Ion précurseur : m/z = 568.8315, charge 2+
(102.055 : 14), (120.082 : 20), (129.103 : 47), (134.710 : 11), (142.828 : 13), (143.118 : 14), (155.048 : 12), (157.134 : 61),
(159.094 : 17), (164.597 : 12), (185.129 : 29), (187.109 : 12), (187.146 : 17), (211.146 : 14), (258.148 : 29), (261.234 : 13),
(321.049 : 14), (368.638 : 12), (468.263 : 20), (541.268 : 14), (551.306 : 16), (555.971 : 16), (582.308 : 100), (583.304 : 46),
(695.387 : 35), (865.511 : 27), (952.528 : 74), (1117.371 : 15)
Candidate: ALSGLLPFYR
Probability: 90%
PTMs: none | Formula: C55H85N13O13 | Share of listed intensity explained: 44% | Bond coverage: 3 of 9 | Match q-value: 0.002 | Protein match: Phosphatase (C3Y92_17350, A0A4V0YR83) | Residues whose order the peaks leave open: A1-L2, S3-L5, P7-R10
Ion assignments: 120.082 (immonium F); 157.134 (a2); 185.129 (b2); 582.308 (y4); 695.387 (y5); 952.528 (y8)

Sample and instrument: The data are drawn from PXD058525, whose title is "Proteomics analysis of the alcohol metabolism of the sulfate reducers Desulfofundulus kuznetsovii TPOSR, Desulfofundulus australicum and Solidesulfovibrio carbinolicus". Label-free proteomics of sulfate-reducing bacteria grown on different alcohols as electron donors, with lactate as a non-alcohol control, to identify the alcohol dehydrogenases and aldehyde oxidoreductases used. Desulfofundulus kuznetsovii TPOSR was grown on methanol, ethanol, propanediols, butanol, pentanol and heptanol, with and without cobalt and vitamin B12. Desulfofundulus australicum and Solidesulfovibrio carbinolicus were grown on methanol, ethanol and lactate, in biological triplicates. Conditions of this sample: material: cells; genotype: wild type; treatment: electron donor: ethanol; dose: 20 mM; medium: sulfate basal medium with cobalt and vitamin B12; time: mid-exponential phase. Proteolysis was carried out with trypsin. Fragmentation: HCD; instrument: Orbitrap Exploris 480.